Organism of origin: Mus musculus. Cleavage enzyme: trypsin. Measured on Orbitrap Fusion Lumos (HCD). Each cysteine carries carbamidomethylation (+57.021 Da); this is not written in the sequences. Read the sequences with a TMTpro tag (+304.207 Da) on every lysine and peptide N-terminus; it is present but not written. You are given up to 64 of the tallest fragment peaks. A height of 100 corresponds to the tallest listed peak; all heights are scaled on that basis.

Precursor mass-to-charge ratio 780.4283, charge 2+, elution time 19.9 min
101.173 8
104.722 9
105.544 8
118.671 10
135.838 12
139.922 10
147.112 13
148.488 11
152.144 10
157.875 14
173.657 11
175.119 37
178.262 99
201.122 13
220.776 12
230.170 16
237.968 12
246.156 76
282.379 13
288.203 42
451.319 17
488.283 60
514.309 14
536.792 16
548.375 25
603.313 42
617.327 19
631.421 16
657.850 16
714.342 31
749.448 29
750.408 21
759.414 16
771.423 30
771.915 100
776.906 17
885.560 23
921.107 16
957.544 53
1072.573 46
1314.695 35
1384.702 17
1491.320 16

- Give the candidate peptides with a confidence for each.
  AVRNPDDLEAR [98%]

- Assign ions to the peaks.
  175.12 y(1) | 246.16 y(2) | 488.28 y(4) | 536.79 b(7)^2+ | 603.31 y(5) | 631.42 b(3) | 657.85 b(9)^2+ | 771.42 precursor-H2O^2+ | 771.92 precursor-NH3^2+ | 957.54 b(6) | 1072.57 b(7) | 1314.70 b(9)

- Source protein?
  Hydroxyacid-oxoacid transhydrogenase, mitochondrial (Adhfe1, Q8R0N6), residues 295 to 305.